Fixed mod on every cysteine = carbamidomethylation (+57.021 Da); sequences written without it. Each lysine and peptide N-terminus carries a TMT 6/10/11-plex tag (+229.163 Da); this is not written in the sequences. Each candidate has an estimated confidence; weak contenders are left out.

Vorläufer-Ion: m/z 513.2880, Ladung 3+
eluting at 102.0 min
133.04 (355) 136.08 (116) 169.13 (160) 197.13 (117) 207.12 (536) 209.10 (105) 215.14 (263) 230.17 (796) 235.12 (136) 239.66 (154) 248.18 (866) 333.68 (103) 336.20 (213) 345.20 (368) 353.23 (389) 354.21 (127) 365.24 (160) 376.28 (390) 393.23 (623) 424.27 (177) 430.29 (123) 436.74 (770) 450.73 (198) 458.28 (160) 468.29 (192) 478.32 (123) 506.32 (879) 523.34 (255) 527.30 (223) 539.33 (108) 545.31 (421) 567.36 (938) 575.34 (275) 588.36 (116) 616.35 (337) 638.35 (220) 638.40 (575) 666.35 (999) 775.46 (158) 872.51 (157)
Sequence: YICPHAPVRPV
Confidence: 0.99
Molecular formula: C68[13C]4H113N18[15N]O16S
Theoretical neutral mass: 1536.8438 Da
Protein: Acyl-protein thioesterase 1 (LYPLA1, O75608)
Protein positions: 51-61
Taxon: Homo sapiens
Measured neutral mass: 1536.842 Da
Peaks accounted for: immonium C(cam) = 133.04; immonium Y = 136.08; y(2)-H2O = 197.13; PH-CO internal = 207.12; HA internal = 209.10; y(2) = 215.14; intact tag = 230.17; PH internal = 235.12; y(3)-H2O = 353.23; y(3)-NH3 = 354.21; a(1) = 365.24; b(1) = 393.23; APVR internal = 424.27; b(5)++ = 450.73; a(2) = 478.32; b(2) = 506.32; y(5) = 567.36; a(3) = 638.35; y(6) = 638.40; b(3) = 666.35; y(7) = 775.46; y(8) = 872.51

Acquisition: Sample from Homo sapiens. The protein sample was treated with trypsin for digestion. Instrument: Q Exactive (fragmentation by HCD).